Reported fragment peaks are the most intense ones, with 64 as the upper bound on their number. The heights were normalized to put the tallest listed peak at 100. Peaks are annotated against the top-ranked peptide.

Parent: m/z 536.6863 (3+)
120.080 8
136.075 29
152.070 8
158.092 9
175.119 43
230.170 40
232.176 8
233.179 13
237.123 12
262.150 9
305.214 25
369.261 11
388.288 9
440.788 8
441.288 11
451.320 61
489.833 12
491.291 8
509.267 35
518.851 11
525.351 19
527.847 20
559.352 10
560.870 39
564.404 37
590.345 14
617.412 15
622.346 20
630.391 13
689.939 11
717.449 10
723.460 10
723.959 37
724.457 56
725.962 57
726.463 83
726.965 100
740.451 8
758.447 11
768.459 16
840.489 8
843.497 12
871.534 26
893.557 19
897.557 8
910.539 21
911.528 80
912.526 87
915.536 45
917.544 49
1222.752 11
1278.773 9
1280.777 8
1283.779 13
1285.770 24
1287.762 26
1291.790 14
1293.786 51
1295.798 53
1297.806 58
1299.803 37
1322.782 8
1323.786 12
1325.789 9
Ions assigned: {"y1": 175.119, "y2": 262.150, "y5": 559.352, "y6": 630.391, "y7": 758.447, "y8": 871.534, "b1(2+)": 369.261, "b3(2+)": 489.833, "b4(2+)": 525.351, "b5(2+)": 560.870, "b6(2+)": 617.412, "y1-NH3": 158.092, "whole tag": 305.214}
Candidate peptides:
  [TMTpro]-K[TMTpro]LQAALISR (90%)
Calculated mass: 1607.0380 Da | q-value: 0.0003 | Residues the ladder does not order: none

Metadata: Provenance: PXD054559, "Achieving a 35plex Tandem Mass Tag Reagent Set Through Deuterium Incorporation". The specimen is from Homo sapiens. Sample details: material: cells. Digestion of the proteins employed trypsin. Fragmentation was carried out by HCD.